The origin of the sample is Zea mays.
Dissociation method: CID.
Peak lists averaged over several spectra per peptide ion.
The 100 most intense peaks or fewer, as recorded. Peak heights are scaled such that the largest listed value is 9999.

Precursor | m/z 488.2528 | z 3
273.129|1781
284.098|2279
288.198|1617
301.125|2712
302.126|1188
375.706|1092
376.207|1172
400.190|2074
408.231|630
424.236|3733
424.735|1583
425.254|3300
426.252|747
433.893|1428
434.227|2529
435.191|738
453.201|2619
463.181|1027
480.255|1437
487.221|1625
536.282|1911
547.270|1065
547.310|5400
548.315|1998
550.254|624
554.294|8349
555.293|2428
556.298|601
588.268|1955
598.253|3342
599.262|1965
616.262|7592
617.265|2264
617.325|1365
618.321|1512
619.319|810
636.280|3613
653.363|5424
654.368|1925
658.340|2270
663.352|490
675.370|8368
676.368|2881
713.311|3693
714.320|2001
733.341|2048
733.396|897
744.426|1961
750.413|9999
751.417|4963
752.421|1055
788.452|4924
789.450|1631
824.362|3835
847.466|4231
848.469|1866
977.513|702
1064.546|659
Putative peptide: YHVSEPPVEHLR (prob. 99%)
Modifications: none; Explained intensity: 61%; Cleavages seen: 9 of 11; Order not fixed by the main ion series: S4-E5, L11-R12
Interpreted peaks:
y6	750.41
y4	554.29
b5	616.26
y5	653.36
y6 13C	751.42
y7	847.47
y7^2	424.24
b6	713.31
b5-18	598.25
y3	425.25
b2	301.13
internal HVSE	453.20
y4 13C	555.29
b5 13C	617.27
b3	400.19
b6 13C	714.32
b5-18 13C	599.26
b10^2	588.27
y5 13C	654.37
y4-18	536.28
y7 13C	848.47
a2	273.13
y2	288.20
y7^2 13C	424.74
y11^3	433.89
b2 13C	302.13
y6^2	375.71
y6 13C2	752.42
y3 13C	426.25
y3-17	408.23
y4 13C2	556.30